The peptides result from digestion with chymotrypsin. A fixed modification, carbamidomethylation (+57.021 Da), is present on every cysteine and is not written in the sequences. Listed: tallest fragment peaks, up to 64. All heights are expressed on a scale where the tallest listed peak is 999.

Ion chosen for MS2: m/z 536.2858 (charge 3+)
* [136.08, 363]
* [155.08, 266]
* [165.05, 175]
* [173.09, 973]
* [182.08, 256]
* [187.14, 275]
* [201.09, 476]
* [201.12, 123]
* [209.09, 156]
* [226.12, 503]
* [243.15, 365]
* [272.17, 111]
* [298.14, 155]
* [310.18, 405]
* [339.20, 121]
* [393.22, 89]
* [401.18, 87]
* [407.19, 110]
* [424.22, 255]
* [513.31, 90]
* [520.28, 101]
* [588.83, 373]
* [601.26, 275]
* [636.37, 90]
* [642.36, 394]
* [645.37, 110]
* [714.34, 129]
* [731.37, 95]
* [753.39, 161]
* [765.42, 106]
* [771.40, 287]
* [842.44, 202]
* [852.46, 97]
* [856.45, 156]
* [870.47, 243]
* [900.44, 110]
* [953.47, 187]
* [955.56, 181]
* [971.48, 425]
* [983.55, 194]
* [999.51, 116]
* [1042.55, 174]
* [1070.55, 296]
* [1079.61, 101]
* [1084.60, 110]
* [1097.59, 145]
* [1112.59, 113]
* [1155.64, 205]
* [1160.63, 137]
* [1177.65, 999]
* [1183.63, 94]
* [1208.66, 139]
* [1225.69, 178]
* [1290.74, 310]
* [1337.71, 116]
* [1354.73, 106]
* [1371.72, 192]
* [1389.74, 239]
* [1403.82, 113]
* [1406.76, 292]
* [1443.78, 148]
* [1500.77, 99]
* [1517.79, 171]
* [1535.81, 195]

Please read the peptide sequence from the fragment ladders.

The neutral mass calculated from the precursor m/z 536.2858 and charge 3+ is 1605.836 Da.

y series (read from the C-terminus; start 19.018, water plus a proton):
y1 182.08: +163.06 = Y
y2 310.18: +128.10 = K
y3 424.22: +114.04 = N
y5 636.37: +212.15 = a mass that would fit L/I + V
y6 765.42: +129.05 = E
y 1406.76: +641.34 = a gap, left open
y 1535.81: +129.05 = E
MH+ - last y ion: 71.03 = A

b-ion series, N-terminus onward, starting at 1.007 (a proton):
b2 201.09: +200.08 = a mass that would fit A + E
b 601.26: +400.17 = a gap, left open
b 714.34: +113.08 = L/I
b 842.44: +128.10 = K
b 971.48: +129.04 = E
b 1070.55: +99.07 = V
b 1183.63: +113.08 = L/I
Gap from the last b ion to MH+ - H2O: 405.20 = a gap, left open

Reading, N- to C-terminus: AE[400.17 Da]LKEVLNKY (unresolved stretches are given as masses). Mass does not tell L from I, so L stands for either.

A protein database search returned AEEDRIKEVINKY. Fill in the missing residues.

400.17 = EDR (calculated 400.171)
Whole peptide: calculated 1605.836 Da, measured 1605.836.

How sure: secure, 99%
Peak identities: 136.08 [imm(Y)], 173.09 [a2], 182.08 [y1], 201.09 [b2], 243.15 [internal-NK], 310.18 [y2], 401.18 [internal-EDR], 407.19 [y3-NH3], 424.22 [y3], 513.31 [internal-DRIK], 520.28 [y4-NH3], 601.26 [b5], 636.37 [y5], 714.34 [b6], 765.42 [y6], 842.44 [b7], 953.47 [b8-H2O], 971.48 [b8], 1042.55 [a9], 1070.55 [b9], 1155.64 [a10], 1183.63 [b10], 1389.74 [y11-NH3], 1406.76 [y11], 1517.79 [y12-H2O], 1535.81 [y12]